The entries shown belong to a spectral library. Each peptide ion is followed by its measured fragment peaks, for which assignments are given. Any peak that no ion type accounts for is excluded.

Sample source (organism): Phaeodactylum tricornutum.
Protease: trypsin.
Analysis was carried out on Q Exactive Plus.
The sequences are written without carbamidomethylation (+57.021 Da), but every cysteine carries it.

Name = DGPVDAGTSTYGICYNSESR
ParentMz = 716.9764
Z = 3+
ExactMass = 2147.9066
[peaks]
155.08[6] int GP
158.09[5] y1-NH3
159.08[6] int GT
169.13[13] int PV-CO
171.11[5] int GI
175.12[21] y1
197.13[5] int PV
244.09[6] int DAG
252.10[6] b3-H2O
262.15[32] y2
270.11[11] b3
296.11[13] int CY-CO
312.15[9] int PVD
324.10[6] int CY
341.18[11] a4
345.14[5] int DAGT
369.18[11] b4
391.20[6] y3
449.18[4] y7-H2O++
449.67[4] y7-NH3++
458.18[7] y7++
466.19[6] b5-H2O
478.22[19] y4
484.20[5] b5
537.23[6] b6-H2O
555.24[6] b6
575.24[10] y5-NH3
592.27[41] y5
612.26[4] b7
695.30[5] b8-H2O
713.31[6] b8
738.30[8] y6-NH3
755.33[56] y6
883.38[7] b10-H2O
898.33[11] y7-NH3
915.36[100] y7
1028.44[13] y8
1068.45[4] y9-NH3
1085.46[40] y9
1248.52[10] y10
1349.59[4] y11
Reliability: very high, 99%

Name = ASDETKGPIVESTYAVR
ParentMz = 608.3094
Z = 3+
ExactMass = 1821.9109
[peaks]
131.08[16] a2
136.08[100] Y immonium
141.07[12] b2-H2O
143.12[16] int AV-CO
155.08[12] int GP
158.09[8] y1-NH3
159.08[48] b2
171.11[9] int AV
175.12[45] y1
186.12[9] int KG
201.12[16] int VE-CO
229.12[8] int VE
230.15[10] int TK
237.12[29] int TY-CO
265.12[22] int TY
274.19[9] y2
345.22[21] y3
508.29[23] y4
696.37[56] y6
786.37[12] b8
807.40[10] y7-H2O
825.41[45] y7
899.44[17] b9
924.48[18] y8
1134.62[12] y10
1191.63[20] y11
Reliability: very high, 99%

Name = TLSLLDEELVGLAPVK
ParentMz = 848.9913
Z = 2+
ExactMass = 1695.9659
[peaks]
129.10[23] y1-H2O
130.09[11] y1-NH3
141.10[6] int AP-CO
147.11[23] y1
169.10[7] int AP
173.13[19] int LS-CO
187.14[100] a2
197.13[13] b2-H2O
199.18[11] int LL-CO
201.12[39] int LS
213.16[5] int LV
215.14[60] b2
227.17[10] int LL
229.12[11] int LD
246.18[8] y2
268.16[6] int APV
284.16[51] b3-H2O
296.20[7] int LSL-H2O
302.17[35] b3
314.20[8] int LSL
342.20[6] int LLD
343.23[83] y3
374.12[8] int DEE
397.24[31] b4-H2O
414.27[48] y4
415.26[11] b4
487.20[12] int LDEE
527.35[7] y5
584.37[47] y6
683.44[23] y7
796.53[16] y8
1054.61[18] y10
1169.64[48] y11
1282.72[29] y12
1395.81[7] y13
1482.83[19] y14
Reliability: very high, 99%

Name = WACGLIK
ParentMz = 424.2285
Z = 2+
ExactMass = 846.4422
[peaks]
84.08[23] K-NH3 immonium
86.10[78] L/I immonium
129.10[34] y1-H2O
130.09[28] y1-NH3
133.04[4] C(cam) immonium
147.11[43] y1
159.09[100] W immonium
230.13[13] a2
242.19[3] y2-H2O
258.12[4] b2
260.20[23] y2
289.10[21] int ACG
331.14[28] int CGL
373.28[3] y3
402.18[18] int ACGL
415.71[15] precursor-NH3++
430.30[10] y4
444.22[3] int CGLI
590.33[17] y5
661.37[31] y6
Reliability: very high, 99%

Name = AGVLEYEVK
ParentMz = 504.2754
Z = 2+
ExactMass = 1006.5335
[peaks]
72.08[100] V immonium
84.04[14] E-H2O immonium
84.08[20] K-NH3 immonium
86.10[85] L/I immonium
101.07[10] a2
102.05[10] E immonium
129.07[7] b2
129.10[29] y1-H2O
130.09[9] y1-NH3
136.07[26] Y immonium
147.11[17] y1
157.10[3] int GV
185.16[8] int VL-CO
213.16[3] int VL
215.14[6] int LE-CO
228.13[14] b3
243.13[9] int LE
246.18[12] y2
293.11[9] int EY
357.21[4] y3-H2O
406.20[3] int LEY
422.15[5] int EYE
535.23[4] int LEYE
538.28[10] y4
649.31[3] y5-H2O
667.33[12] y5
780.41[13] y6
Reliability: very high, 99%